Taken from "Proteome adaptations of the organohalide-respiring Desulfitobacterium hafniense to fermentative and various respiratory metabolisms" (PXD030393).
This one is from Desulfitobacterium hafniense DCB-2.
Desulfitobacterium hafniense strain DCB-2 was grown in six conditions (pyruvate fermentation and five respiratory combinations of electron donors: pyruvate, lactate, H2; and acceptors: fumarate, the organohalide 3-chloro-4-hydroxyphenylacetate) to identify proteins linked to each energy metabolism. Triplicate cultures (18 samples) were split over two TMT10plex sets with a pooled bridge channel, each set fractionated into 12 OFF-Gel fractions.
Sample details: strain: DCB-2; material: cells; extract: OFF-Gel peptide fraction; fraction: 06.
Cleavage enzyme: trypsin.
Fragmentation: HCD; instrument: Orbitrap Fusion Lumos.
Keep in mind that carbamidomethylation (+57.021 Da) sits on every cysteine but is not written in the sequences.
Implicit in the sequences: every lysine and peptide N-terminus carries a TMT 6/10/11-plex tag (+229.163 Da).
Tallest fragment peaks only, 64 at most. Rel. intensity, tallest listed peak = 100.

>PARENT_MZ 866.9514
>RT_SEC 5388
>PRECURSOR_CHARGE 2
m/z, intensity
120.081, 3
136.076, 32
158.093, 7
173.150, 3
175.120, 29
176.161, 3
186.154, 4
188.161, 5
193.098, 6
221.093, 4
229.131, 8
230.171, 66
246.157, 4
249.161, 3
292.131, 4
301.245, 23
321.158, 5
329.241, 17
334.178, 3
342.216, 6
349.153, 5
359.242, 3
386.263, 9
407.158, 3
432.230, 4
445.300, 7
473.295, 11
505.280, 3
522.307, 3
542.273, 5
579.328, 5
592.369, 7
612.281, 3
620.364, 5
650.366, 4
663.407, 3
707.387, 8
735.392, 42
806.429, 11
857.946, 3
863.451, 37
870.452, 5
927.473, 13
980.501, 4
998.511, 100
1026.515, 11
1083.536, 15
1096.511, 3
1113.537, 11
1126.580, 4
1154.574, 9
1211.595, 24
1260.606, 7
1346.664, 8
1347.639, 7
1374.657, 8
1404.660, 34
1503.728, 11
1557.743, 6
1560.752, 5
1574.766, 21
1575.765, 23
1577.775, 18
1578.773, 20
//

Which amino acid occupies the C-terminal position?
That is arginine (R).

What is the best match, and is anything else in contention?
1. VGSFDAGYGAGYLAR - 99%

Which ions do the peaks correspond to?
F immonium 120.08
Y immonium 136.08
y1-NH3 158.09
y1 175.12
GY-CO internal 193.10
GY internal 221.09
y2-NH3 229.13
cleaved tag 230.17
y2 246.16
GSF internal 292.13
a1 301.25
b1 329.24
GYL internal 334.18
y3-NH3 342.22
AGYG internal 349.15
y3 359.24
b2 386.26
GSFD internal 407.16
a3 445.30
b3 473.30
y4-NH3 505.28
y4 522.31
y5 579.33
a4 592.37
b4 620.36
y6 650.37
y7 707.39
b5 735.39
b6 806.43
precursor-H2O++ 857.95
b7 863.45
y8 870.45
y9 927.47
y10 998.51
b8 1026.52
b9 1083.54
y11-NH3 1096.51
y11 1113.54
a10 1126.58
b10 1154.57
b11 1211.60
y12 1260.61
a12 1346.66
y13 1347.64
b12 1374.66
y14 1404.66

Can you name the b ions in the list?
b1, b2, b3, b4, b5, b6, b7, b8, b9, b10, b11 and b12.

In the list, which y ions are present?
y1, y2, y3, y4, y5, y6, y7, y8, y9, y10, y11, y12, y13 and y14.

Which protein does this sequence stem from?
1,4-dihydroxy-2-naphthoyl-CoA synthase (menB, B8FTZ0), residues 153 to 167.